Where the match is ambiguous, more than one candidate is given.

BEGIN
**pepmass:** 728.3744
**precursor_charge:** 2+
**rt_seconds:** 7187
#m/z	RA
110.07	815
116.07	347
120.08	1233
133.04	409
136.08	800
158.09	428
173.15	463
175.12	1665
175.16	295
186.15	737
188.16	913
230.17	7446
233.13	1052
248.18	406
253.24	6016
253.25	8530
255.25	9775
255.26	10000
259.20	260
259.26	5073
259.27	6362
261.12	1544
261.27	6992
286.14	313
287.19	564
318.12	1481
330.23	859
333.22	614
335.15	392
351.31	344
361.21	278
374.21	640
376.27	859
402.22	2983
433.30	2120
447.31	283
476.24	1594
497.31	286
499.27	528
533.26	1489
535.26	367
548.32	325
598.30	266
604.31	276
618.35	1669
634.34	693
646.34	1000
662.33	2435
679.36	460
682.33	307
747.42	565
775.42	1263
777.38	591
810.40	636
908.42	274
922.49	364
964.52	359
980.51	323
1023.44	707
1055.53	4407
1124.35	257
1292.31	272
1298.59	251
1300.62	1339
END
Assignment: [TMT6plex]-MDGIMMN[Deamidated]GK[TMT6plex] 90%
Theoretical neutral mass: 1454.7337 Da; Precursor mass error: +0.4 ppm; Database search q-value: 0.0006; Protein's organism: Mytilus galloprovincialis; Order not shown by the fragments: none
Peak identities: whole tag (230.17) | a1 (333.22) | b1 (361.21) | y1 (376.27) | y2 (433.30) | b2 (476.24) | b3 (533.26) | y3 (548.32) | a4 (618.35) | b4 (646.34) | y4-NH3 (662.33) | y4 (679.36) | b5 (777.38) | y5 (810.40) | b6 (908.42) | y7 (980.51) | b7 (1023.44)

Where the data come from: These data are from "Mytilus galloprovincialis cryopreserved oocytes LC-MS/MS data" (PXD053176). Sample source (organism): Mytilus galloprovincialis. The proteins had been digested by trypsin. Analysis was carried out on LTQ Orbitrap Elite.